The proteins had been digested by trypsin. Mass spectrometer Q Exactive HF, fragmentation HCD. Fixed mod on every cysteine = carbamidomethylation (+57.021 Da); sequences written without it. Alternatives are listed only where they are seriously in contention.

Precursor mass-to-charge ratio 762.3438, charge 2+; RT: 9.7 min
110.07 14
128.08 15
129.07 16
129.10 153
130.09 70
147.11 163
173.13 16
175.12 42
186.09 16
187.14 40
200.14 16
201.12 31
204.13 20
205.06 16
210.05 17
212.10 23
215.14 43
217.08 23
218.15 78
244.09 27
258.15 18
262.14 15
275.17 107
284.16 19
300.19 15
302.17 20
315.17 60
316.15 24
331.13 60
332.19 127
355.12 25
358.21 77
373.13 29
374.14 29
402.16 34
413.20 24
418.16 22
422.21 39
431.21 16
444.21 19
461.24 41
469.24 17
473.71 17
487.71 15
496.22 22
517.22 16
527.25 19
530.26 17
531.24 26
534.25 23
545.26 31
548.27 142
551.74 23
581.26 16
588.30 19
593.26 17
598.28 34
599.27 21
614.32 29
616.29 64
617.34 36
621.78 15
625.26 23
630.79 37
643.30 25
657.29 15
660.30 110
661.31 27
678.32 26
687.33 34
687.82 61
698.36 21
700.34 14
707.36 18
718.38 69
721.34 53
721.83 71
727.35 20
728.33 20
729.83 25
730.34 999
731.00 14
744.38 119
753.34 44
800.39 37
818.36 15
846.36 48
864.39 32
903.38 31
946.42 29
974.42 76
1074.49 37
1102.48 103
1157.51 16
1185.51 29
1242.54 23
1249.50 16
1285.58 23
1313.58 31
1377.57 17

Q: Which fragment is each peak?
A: 147.11 (y1 +K), 218.15 (y2 +A), 275.17 (y3 +G), 422.21 (y4 +M[Oxidation]), 678.32 (y7 +GAQ), 864.39 (y9 +GE), 545.26 (b5), 660.30 (b6 +D), 846.36 (b8 +GE), 903.38 (b9 +G), 974.42 (b10 +A), 487.71 (b10++), 1102.48 (b11 +Q), 551.74 (b11++), 1249.50 (b12 +M[Oxidation]), 625.26 (b12++), 1377.57 (b14 +GA), 129.10 (y1-H2O), 130.09 (y1-NH3), 200.14 (y2-H2O), 201.12 (y2-NH3), 258.15 (y3-NH3), 358.21 (y4-CH4SO), 614.32 (y7-CH4SO), 800.39 (y9-CH4SO), 527.25 (b5-H2O), 1185.51 (b12-CH4SO), 1242.54 (b13-CH4SO), 1313.58 (b14-CH4SO), 818.36 (a8), 946.42 (a10), 1074.49 (a11), 730.34 (parent-CH4SO++), 753.34 (parent-H2O++), 244.09 (GEG internal)

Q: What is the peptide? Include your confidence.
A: ASTREDGEGAQM[Oxidation]GAK (0.99)

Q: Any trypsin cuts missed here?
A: 1 missed: after R4.

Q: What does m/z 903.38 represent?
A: The ion b9 accounts for m/z 903.38: the first 9 residues (ASTREDGEG), charge 1+.

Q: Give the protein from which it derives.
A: proline--tRNA ligase (pars-1, Q22620, Caenorhabditis elegans), residues 531 to 545.